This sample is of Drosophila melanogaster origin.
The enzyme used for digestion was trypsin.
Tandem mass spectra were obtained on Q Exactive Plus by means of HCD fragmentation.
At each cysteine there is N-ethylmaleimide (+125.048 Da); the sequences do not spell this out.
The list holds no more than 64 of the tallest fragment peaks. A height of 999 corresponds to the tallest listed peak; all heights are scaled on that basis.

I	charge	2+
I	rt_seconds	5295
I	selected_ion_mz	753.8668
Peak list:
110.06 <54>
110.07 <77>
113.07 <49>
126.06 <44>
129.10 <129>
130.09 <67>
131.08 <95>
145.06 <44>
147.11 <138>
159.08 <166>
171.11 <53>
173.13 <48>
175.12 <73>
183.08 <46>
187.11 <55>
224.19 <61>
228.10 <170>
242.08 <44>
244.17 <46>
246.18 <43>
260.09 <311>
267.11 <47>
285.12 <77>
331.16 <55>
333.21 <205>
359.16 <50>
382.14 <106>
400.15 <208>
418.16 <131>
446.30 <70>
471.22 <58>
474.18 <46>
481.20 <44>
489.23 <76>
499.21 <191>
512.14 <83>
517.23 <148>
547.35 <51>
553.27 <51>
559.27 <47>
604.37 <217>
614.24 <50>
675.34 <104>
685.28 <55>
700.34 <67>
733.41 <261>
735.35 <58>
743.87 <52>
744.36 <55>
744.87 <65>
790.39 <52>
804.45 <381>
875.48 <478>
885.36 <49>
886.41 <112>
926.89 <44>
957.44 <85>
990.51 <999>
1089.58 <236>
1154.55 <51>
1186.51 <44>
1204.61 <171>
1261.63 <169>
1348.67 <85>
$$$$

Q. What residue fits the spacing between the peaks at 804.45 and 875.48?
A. For a gap of 71.03, the match is alanine (A), with residue mass 71.04.

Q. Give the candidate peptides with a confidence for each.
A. GTSGDVDAAEGTISVK [99%]

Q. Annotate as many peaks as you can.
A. 147.11: y1, 246.18: y2, 333.21: y3, 446.30: y4, 547.35: y5, 604.37: y6, 733.41: y7, 804.45: y8, 875.48: y9, 990.51: y10, 1089.58: y11, 1204.61: y12, 1261.63: y13, 1348.67: y14, 159.08: b2, 418.16: b5, 517.23: b6, 129.10: y1-H2O, 130.09: y1-NH3, 228.10: b3-H2O, 285.12: b4-H2O, 400.15: b5-H2O, 499.21: b6-H2O, 614.24: b7-H2O, 685.28: b8-H2O, 885.36: b10-H2O, 131.08: a2, 489.23: a6, 145.06: int SG, 187.11: int SV, 242.08: int SGD-H2O, 260.09: int SGD, 359.16: int SGDV